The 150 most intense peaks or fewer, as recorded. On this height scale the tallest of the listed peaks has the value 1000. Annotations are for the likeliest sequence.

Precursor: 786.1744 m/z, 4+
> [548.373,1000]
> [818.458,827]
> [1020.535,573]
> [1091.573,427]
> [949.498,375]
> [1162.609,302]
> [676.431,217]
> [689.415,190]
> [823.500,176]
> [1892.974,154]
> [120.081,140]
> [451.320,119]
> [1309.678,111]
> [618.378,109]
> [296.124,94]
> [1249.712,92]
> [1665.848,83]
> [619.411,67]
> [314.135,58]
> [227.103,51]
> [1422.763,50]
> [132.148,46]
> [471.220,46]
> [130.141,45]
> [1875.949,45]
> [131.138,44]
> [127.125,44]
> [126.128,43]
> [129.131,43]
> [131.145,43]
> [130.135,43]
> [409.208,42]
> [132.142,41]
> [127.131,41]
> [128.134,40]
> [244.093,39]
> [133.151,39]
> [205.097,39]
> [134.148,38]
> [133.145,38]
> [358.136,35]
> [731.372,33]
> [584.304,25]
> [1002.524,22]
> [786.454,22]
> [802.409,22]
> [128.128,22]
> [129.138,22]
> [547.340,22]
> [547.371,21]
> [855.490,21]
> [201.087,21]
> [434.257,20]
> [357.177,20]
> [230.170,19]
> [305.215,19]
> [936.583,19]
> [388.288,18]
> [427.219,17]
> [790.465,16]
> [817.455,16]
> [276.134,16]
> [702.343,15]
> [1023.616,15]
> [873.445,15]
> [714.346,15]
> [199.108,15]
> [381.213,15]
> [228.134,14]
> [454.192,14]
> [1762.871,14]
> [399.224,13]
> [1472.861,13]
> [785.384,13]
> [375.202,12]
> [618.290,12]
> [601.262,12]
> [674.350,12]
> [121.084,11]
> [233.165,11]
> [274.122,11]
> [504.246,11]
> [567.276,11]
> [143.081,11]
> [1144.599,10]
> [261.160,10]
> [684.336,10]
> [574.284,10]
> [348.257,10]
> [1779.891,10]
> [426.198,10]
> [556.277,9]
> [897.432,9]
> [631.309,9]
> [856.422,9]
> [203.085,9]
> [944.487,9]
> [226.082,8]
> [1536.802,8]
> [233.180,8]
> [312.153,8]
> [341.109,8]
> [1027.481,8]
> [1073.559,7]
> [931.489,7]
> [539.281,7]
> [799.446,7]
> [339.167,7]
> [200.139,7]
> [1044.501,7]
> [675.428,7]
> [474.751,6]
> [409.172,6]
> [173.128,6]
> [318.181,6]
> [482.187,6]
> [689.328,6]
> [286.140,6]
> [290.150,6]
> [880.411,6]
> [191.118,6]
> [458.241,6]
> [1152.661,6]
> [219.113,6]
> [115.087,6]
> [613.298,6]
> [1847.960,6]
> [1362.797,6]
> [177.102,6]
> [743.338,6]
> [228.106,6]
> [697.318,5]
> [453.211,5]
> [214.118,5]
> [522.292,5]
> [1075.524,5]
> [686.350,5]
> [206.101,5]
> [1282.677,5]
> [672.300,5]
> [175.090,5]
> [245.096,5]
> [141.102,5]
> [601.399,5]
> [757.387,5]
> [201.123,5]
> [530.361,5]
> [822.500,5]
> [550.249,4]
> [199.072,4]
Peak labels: 451.320 y1+; 548.373 y2+; 619.411 y3+; 676.431 y4+; 823.500 y5+; 936.583 y6+; 1023.616 y7+; 1152.661 y8+; 1249.712 y9+; 1362.797 y10+; 434.257 b1+; 547.340 b2+; 618.378 b3+; 689.415 b4+; 818.458 b5+; 949.498 b6+; 1020.535 b7+; 1091.573 b8+; 1162.609 b9+; 1309.678 b10+; 1422.763 b11+; 1536.802 b12+; 1665.848 b13+; 1779.891 b14+; 1892.974 b15+; 530.361 y2-H2O+; 601.399 y3-H2O+; 931.489 b6-H2O+; 1002.524 b7-H2O+; 1073.559 b8-H2O+; 1144.599 b9-H2O+; 1762.871 b14-NH3+; 1875.949 b15-NH3+; 790.465 a5+; 115.087 internal AA-CO; 143.081 internal AA; 173.128 internal SI-CO; 175.090 internal MA-CO; 177.102 internal FG-CO; 191.118 internal AF-CO; 199.108 internal PE-CO; 200.139 internal LN-CO; 201.087 internal AE; 201.123 internal SI; 203.085 internal MA; 205.097 internal FG; 214.118 internal AAA; 219.113 internal AF; 226.082 internal NE-H2O; 227.103 internal PE; 228.134 internal LN; 233.165 internal FL-CO; 244.093 internal NE; 261.160 internal FL; 274.122 internal MAA; 276.134 internal FGA; 290.150 internal AAF; 296.124 internal PES-H2O; 314.135 internal PES; 318.181 internal IFG; 339.167 internal LNE-H2O; 357.177 internal LNE; 358.136 internal NEN; 375.202 internal FLN; 427.219 internal LPES; 471.220 internal LNEN; 504.246 internal FLNE; 574.284 internal PESIF; 631.309 internal PESIFG; 120.081 immonium F; 305.215 intact tag; 126.128 reporter ion; 127.125 reporter ion; 127.131 reporter ion; 128.128 reporter ion; 128.134 reporter ion; 129.131 reporter ion; 129.138 reporter ion; 130.135 reporter ion; 130.141 reporter ion; 131.138 reporter ion; 131.145 reporter ion; 132.142 reporter ion; 132.148 reporter ion; 133.145 reporter ion; 133.151 reporter ion; 134.148 reporter ion; 121.084 immonium F M+1; 206.101 internal FG M+1; 228.106 internal PE M+1; 245.096 internal NE M+1
Assignment: (+304.21)-ELAAEMAAAFLNENLPESIFGAPK(+304.21)
Match confidence: 99%
PTMs: a TMTpro tag on the N-terminus and a TMTpro tag on K24
Formula: C130[13C]14H227N29[15N]4O42S
Monoisotopic mass: 3140.6713 Da
Share of listed intensity explained: 91%
Neutral mass: 3140.668 Da

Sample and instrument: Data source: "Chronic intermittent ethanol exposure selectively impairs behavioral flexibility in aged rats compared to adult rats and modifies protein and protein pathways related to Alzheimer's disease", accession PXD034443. Biological source: Rattus norvegicus. Sample conditions: material: hippocampus; time: young adult (8 weeks old at start); tmt mix: ethanol gavage and water gavage rats; fraction: 11. The protein sample was treated with trypsin for digestion. MS/MS acquired on Q Exactive HF.